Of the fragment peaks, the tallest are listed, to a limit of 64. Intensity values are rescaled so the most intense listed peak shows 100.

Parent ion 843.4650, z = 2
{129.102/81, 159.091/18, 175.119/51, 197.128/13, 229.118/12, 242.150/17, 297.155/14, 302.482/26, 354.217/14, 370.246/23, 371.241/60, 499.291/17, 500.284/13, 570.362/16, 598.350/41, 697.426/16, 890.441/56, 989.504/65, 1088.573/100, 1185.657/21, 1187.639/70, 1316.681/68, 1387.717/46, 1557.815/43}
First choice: KGLAEVVVNEFEPVR
Match confidence: near certain
Modifications: none
Monoisotopic mass: 1684.9148 Da
Error: +0.4 ppm
Explained intensity: 82%
Backbone bonds with an ion: 10 of 14
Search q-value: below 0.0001
Precursor neutral mass: 1684.915 Da
Fragment matches:
{129.102/81 = ?, 159.091/18 = ?, 175.119/51 = y1, 197.128/13 = internal-PV, 229.118/12 = internal-EV, 242.150/17 = internal-GLA, 297.155/14 = ?, 302.482/26 = ?, 354.217/14 = y3-NH3, 370.246/23 = b4, 371.241/60 = y3, 499.291/17 = b5, 500.284/13 = y4, 570.362/16 = a6, 598.350/41 = b6, 697.426/16 = b7, 890.441/56 = y7, 989.504/65 = y8, 1088.573/100 = y9, 1185.657/21 = ?, 1187.639/70 = y10, 1316.681/68 = y11, 1387.717/46 = y12, 1557.815/43 = y14}

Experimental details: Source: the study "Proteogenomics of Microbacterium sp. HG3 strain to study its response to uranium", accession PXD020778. Organism: Microbacterium sp. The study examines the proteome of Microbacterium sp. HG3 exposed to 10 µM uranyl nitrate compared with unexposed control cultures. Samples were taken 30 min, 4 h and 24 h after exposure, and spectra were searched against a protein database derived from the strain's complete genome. Experimental condition: strain: HG3. Enzyme used for proteolysis: trypsin. Mass spectrometer: Q Exactive HF.